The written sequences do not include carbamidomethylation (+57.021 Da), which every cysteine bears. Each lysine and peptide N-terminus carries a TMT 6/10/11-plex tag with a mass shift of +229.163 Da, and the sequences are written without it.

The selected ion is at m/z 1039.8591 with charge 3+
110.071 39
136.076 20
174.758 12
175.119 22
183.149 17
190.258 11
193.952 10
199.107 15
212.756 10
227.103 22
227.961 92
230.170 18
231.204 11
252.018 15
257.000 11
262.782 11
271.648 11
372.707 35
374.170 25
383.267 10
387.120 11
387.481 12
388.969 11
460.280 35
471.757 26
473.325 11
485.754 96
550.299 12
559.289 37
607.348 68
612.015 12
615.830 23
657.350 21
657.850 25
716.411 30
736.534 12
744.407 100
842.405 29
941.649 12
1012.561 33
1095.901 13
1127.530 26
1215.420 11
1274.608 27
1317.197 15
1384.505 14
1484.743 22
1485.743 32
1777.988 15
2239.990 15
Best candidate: MVFHPEFLTSTNPLFGIDYEEFVR (99%)
Molecular formula: C144[13C]4H214N31[15N]O40S
Precursor error: +1.1 ppm
Matched intensity: 64%
Cleavages seen: 12 of 23
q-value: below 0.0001
Protein's organism: Drosophila melanogaster
Precursor neutral mass: 3116.555 Da
Stretches of unproven order: M1-V2, P5-E6, T9-N12, P13-L14, G16-D18, Y19-E20, E21-V23
Fragment annotation:
- immonium H, 110.07
- immonium Y, 136.08
- y1, 175.12
- internal-PE-CO, 199.11
- internal-PE, 227.10
- tag ion, 230.17
- b4 2+, 372.71
- internal-PEF, 374.17
- b2, 460.28
- b6 2+, 485.75
- y4, 550.30
- b7 2+, 559.29
- b3, 607.35
- b8 2+, 615.83
- b9-H2O 2+, 657.35
- b9-H2O 2+ iso1, 657.85
- a4, 716.41
- b4, 744.41
- y6, 842.41
- y9, 1127.53
- y10, 1274.61
- y12, 1484.74
- y12 iso1, 1485.74

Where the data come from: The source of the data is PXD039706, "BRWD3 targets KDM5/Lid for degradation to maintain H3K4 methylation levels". The sample is from Drosophila melanogaster. Recorded for this sample: material: embryos; time: 18-24 h after egg laying; extract: anti-HA immunoprecipitation; mixed conditions: BRWD3-HA IP and Oregon-R control IP, 3 replicates each. The peptides come from proteins digested with trypsin. Measured on Orbitrap Fusion (HCD).